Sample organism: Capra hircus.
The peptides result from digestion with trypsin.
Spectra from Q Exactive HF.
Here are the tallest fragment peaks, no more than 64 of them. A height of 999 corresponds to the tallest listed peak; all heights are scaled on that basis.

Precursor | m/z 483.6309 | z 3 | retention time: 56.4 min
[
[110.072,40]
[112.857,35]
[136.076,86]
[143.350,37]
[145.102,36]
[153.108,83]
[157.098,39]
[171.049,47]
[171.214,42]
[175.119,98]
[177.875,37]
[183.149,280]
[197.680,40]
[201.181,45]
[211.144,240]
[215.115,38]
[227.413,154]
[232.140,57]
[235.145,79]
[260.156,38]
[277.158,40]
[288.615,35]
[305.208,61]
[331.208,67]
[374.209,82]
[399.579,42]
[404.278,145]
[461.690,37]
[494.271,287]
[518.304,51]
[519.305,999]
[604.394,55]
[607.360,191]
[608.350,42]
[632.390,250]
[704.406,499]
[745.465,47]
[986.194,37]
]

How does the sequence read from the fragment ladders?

Converting the precursor at m/z 483.6309 (3+) to neutral mass gives 1447.871 Da.

Reading from the C-terminal end, the y series starts at water plus a proton (19.018):
y1 175.119: +156.101 = R
y2 232.140: +57.021 = G
y3 331.208: +99.068 = V
y4 494.271: +163.063 = Y
y5 607.360: +113.089 = L/I
y6 704.406: +97.046 = P
Last y ion to MH+: 744.47 = an open gap

b-ion ladder, read starting at the N-terminus, from a single proton (1.007):
b1 404.278: +403.271 = V with the terminal +304.21
b2 519.305: +115.027 = D
b3 632.390: +113.085 = L/I
b4 745.465: +113.075 = L/I

With a calculated mass of 1447.871 Da, [iTRAQ8plex]-VDLLPLYVGR is the matched peptide. Note that the steps do not separate L from I.

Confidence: confident, 99%
Explained peaks:
m/z 136.076: Y immonium
m/z 157.098: int(VG)
m/z 175.119: y1
m/z 183.149: int(LP-CO)
m/z 211.144: int(LP)
m/z 215.115: y2-NH3
m/z 232.140: y2
m/z 331.208: y3
m/z 374.209: int(PLY)
m/z 404.278: b1
m/z 494.271: y4
m/z 519.305: b2
m/z 604.394: a3
m/z 607.360: y5
m/z 632.390: b3
m/z 704.406: y6
m/z 745.465: b4